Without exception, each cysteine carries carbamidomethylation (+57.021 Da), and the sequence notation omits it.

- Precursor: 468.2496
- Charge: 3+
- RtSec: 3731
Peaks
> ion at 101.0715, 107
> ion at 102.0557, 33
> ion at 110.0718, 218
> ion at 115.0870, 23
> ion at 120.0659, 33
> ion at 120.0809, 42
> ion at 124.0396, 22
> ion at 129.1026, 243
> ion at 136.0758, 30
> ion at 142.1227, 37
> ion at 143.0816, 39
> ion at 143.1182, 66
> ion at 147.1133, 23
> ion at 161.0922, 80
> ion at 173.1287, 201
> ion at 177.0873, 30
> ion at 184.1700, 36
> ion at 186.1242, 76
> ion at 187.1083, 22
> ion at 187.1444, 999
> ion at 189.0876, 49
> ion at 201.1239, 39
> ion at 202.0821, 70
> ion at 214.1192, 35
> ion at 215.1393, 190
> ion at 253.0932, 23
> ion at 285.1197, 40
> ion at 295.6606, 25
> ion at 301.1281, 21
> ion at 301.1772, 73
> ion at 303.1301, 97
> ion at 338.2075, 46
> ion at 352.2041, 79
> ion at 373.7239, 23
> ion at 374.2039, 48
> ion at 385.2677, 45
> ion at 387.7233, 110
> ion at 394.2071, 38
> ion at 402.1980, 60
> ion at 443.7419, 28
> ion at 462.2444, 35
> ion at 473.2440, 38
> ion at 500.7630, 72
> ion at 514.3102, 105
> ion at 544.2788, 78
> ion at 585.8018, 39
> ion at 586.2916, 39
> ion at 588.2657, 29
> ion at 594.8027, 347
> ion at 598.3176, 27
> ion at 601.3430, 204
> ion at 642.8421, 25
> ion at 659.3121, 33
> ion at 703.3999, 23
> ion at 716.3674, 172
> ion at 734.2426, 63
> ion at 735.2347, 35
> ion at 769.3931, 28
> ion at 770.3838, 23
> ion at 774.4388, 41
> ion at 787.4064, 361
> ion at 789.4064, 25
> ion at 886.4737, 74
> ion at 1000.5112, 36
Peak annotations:
y1-H2O+	129.1026
y1+	147.1133
internal TS-CO	161.0922
internal NV-CO	186.1242
a2+	187.1444
internal TS	189.0876
internal SN	202.0821
internal NV	214.1192
b2+	215.1393
internal TSN-H2O	285.1197
y5++	301.1772
internal TSN	303.1301
y7++	394.2071
internal TSNV	402.1980
y8++	443.7419
prec-H2O+++	462.2444
y9++	500.7630
y4+	514.3102
y10++	544.2788
y11-H2O++	585.8018
y11-NH3++	586.2916
y11++	594.8027
b6-H2O+	598.3176
y5+	601.3430
y6+	716.3674
y7-H2O+	769.3931
y7-NH3+	770.3838
y7+	787.4064
y8+	886.4737
y9+	1000.5112
Assignment: TLTSNVADSPRNK
P(correct): 99%
Mods: none; Explained intensity: 69%; Protein match: Translocating chain-associated membrane protein 1 (TRAM1, Q15629); Taxon: Homo sapiens; Neutral mass: 1401.727 Da; Residues the ladder does not order: T1-L2, P10-N12

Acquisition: Species sampled: Homo sapiens. Recorded for this sample: material: glioblastoma cell line cells. The fragmentation method was HCD.